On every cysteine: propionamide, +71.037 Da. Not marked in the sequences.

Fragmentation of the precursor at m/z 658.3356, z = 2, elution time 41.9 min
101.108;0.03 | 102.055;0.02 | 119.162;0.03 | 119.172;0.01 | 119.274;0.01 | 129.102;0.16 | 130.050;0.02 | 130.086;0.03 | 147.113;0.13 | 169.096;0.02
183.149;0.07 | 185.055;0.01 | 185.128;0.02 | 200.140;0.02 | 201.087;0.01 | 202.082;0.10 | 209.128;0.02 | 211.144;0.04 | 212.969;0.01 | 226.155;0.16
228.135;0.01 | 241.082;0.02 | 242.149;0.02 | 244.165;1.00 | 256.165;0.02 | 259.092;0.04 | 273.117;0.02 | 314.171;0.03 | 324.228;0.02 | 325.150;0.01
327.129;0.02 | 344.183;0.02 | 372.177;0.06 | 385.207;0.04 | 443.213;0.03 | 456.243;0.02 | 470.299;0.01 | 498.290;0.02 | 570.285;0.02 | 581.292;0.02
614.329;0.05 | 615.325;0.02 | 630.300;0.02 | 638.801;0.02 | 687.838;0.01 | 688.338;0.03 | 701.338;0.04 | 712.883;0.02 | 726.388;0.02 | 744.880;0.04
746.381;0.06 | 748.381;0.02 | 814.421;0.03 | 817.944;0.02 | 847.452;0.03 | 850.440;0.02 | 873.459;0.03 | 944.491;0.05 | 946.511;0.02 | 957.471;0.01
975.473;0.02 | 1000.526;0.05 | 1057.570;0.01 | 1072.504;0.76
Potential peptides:
- (+27.99)-TEIAFRPNDPK (confidence 90%)
Calculated monoisotopic mass: 1314.6568 Da | Precursor mass error: -0.1 ppm | Bond coverage: 9 of 10 | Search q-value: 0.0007 | Protein: Sodium/potassium-transporting ATPase subunit beta (ATP1B1, G3MWR4) | Measured neutral mass: 1314.657 Da
Annotation:
244.165,y2+
1072.504,b9+
226.155,y2-H2O+
129.102,y1-H2O+
147.113,y1+
372.177,b3+
746.381,b6+
944.491,y8+
259.092,b2+
101.108,K immonium
443.213,b4+
873.459,y7+
130.086,y1-NH3+
314.171,internal EIA
344.183,a3+
185.128,internal IA
726.388,y6+
102.055,a1+
570.285,y5+
241.082,b2-H2O+
327.129,internal PND
130.050,b1+
957.471,b8+
1057.570,y9+

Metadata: This sample is of Bos taurus origin. Sample conditions: strain: German Holstein; material: kidney cortex and medulla; medium: total mixed ration, 15% crude protein. Protein cleavage by trypsin. Analysis was carried out on Q Exactive HF.